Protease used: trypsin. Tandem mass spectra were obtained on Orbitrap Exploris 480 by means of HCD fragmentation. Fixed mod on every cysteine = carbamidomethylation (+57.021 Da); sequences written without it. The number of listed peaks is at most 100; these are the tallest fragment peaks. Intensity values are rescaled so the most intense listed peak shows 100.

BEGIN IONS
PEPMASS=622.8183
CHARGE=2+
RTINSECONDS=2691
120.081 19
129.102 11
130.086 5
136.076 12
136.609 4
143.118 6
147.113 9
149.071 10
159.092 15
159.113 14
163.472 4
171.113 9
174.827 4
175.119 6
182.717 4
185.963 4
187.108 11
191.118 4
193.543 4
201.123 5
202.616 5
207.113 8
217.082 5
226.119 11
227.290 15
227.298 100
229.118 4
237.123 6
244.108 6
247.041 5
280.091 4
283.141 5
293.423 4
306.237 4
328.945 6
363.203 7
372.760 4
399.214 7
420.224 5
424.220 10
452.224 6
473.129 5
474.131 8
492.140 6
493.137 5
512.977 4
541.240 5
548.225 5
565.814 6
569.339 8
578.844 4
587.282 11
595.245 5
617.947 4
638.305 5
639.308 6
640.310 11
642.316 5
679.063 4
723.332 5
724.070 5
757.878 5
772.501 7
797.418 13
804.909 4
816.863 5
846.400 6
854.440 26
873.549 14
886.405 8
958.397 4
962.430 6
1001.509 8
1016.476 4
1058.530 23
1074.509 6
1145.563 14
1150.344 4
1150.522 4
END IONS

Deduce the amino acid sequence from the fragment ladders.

The precursor at m/z 622.8183, charge 2+, has a neutral mass of 1243.622 Da.

From the C-terminus, the y series, with water plus one proton (19.018) as its origin:
y1 147.113: +128.095 = K
y3 424.220: +277.107 = a gap (could be N + Y, in either order)
y4 587.282: +163.062 = Y
y6 797.418: +210.136 = a gap (could be L/I + P, in either order)
y7 854.440: +57.022 = G
y8 1001.509: +147.069 = F
y9 1058.530: +57.021 = G
y10 1145.563: +87.033 = S
From the last y ion to the intact peptide (MH+): 99.07 = V

From these steps alone: VSGFG[210.136 Da]Y[277.107 Da]K.

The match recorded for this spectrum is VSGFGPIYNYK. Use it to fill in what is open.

Gap 210.136 -> PI (210.137)
Gap 277.107 -> NY (277.106)
The peptide's calculated mass is 1243.624 Da.

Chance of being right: 0.99
What each peak is: y7 at 854.440, y9 at 1058.530, immonium F at 120.081, y10 at 1145.563, a2 at 159.113, y6 at 797.418, immonium Y at 136.076, y4 at 587.282, b2 at 187.108, b3-H2O at 226.119, y1-H2O at 129.102, y3 at 424.220, y1 at 147.113, y8 at 1001.509, y6++ at 399.214, y1-NH3 at 130.086